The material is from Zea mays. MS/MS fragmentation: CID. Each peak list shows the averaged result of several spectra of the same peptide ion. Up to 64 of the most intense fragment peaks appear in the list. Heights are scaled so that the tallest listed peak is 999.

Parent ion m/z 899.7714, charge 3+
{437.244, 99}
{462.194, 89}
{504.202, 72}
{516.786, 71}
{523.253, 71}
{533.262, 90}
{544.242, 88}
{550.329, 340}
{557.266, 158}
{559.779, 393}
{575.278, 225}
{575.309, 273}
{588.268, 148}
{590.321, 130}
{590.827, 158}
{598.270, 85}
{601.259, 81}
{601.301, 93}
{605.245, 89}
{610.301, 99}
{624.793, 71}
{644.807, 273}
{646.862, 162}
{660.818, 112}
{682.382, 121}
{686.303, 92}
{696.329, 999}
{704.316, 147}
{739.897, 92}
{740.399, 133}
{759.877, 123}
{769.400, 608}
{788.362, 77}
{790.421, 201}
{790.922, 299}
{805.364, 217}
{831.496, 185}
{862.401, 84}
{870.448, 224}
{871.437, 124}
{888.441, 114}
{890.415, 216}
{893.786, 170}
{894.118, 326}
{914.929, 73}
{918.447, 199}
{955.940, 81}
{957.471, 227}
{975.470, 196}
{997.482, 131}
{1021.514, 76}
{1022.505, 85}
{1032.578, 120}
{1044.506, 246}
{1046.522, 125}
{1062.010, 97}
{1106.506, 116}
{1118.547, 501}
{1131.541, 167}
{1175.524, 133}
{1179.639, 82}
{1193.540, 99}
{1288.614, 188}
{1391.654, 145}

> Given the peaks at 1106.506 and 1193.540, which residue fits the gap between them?
The peaks are 87.034 apart, matching serine (S) with residue mass 87.032.

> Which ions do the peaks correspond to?
mz,ion
462.19,b5
557.27,b6-H2O
575.28,b6
686.30,b7-H2O
696.33,y13²⁺
704.32,b7
769.40,y7
805.36,b8
870.45,y8
871.44,y8+i
890.42,y17²⁺
918.45,b9
957.47,y9
975.47,b10
997.48,y19²⁺
1044.51,y10
1062.01,y20²⁺
1106.51,b11
1118.55,y21²⁺
1131.54,y11
1175.52,b12-H2O
1193.54,b12
1288.61,b13-H2O
1391.65,y13

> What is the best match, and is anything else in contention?
TMASAIETLGMSLPYSSSTPAEDPLK, 99%

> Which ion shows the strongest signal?
m/z 696.329 is due to y13²⁺, that is, the last 13 residues (PYSSSTPAEDPLK), charge 2+.